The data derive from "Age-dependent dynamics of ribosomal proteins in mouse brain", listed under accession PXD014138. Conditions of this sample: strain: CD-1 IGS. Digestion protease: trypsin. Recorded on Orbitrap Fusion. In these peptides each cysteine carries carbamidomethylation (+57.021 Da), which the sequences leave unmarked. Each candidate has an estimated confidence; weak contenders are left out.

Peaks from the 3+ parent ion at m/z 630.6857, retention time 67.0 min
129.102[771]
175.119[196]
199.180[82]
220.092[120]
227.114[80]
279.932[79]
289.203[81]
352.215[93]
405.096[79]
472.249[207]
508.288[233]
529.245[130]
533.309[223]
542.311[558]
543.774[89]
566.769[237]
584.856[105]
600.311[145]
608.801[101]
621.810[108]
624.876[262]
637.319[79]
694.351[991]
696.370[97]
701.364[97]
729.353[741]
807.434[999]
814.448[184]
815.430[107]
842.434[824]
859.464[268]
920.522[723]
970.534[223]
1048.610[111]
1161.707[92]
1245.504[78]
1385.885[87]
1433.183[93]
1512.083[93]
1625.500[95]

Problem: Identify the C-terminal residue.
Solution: Arginine, written R.

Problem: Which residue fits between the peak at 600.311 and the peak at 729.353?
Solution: A difference of 129.042 is observed; it matches glutamate (E), residue mass 129.043.

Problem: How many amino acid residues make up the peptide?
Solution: Number of residues: 16.

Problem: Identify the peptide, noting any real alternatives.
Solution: SRLDQELKLIGEYGLR
Confidence: 0.99

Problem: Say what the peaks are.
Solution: 175.119 [y1], 227.114 [b2-17], 472.249 [b4], 508.288 [y4], 533.309 [b9-18^2+], 542.311 [b9^2+], 600.311 [b5], 694.351 [y6], 729.353 [b6], 807.434 [y7], 842.434 [b7], 920.522 [y8], 970.534 [b8], 1048.610 [y9], 1161.707 [y10]

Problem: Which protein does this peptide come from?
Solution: Small ribosomal subunit protein uS4 (Rps9, Q6ZWN5), residues 23 to 38.

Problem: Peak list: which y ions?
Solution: y1, y4, y6, y7, y8, y9 and y10.

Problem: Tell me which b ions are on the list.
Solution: b4, b5, b6, b7, b8 and b9.

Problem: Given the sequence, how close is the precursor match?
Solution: From the calculated m/z, 630.6863, an error of -0.9 ppm follows.